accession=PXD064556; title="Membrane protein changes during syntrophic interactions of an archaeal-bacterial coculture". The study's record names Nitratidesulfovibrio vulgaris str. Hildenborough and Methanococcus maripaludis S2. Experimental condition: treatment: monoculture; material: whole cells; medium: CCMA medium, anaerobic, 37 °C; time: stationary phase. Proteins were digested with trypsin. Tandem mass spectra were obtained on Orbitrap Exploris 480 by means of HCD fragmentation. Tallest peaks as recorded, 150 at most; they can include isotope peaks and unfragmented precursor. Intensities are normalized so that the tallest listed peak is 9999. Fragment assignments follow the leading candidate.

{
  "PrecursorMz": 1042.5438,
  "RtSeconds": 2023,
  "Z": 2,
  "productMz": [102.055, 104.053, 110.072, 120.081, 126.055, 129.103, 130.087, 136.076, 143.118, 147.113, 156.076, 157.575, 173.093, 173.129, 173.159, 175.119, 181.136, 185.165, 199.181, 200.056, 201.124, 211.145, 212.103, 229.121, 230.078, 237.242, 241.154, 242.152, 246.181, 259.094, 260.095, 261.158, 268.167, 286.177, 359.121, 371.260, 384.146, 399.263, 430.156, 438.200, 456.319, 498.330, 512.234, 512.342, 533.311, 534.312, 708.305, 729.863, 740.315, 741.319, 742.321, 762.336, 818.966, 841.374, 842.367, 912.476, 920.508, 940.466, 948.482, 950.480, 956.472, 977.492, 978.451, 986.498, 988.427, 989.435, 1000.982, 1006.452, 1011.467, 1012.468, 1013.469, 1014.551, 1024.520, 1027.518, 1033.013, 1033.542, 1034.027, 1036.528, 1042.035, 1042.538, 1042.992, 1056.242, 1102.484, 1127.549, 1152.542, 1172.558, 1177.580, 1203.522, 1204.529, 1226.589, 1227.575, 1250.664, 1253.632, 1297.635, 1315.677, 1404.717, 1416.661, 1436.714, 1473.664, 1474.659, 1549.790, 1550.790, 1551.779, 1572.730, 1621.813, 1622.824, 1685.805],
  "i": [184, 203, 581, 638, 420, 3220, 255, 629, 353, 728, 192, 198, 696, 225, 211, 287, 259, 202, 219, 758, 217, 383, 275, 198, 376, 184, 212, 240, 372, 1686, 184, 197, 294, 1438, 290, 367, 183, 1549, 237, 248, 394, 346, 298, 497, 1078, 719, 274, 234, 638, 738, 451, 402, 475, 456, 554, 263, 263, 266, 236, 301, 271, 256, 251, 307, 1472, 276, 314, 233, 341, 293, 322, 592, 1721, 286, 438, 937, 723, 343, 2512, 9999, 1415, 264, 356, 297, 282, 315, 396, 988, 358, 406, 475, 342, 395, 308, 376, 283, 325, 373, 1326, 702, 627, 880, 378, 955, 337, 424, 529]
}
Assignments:
m/z 102.06: immonium E
m/z 129.10: y1-H2O
m/z 130.09: y1-NH3
m/z 136.08: immonium Y
m/z 147.11: y1
m/z 173.09: b2
m/z 268.17: b3-H2O
m/z 286.18: b3
m/z 399.26: b4
m/z 512.23: y4
m/z 512.34: b5
m/z 762.34: y6
m/z 956.47: y17^2
m/z 988.43: y8
m/z 989.44: y8 isotope
m/z 1033.54: p-H2O^2
m/z 1034.03: p-NH3^2
m/z 1042.54: p^2
m/z 1102.48: y9
m/z 1203.52: y10
m/z 1204.53: y10 isotope
m/z 1416.66: y12
m/z 1473.66: y13
m/z 1474.66: y13 isotope
m/z 1572.73: y14
m/z 1685.81: y15
Candidate: TALIIVGNVTNPESYDYSK [probable, 90%]
PTMs: none | Precursor error: +12.3 ppm | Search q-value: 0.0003 | Neutral mass: 2083.073 Da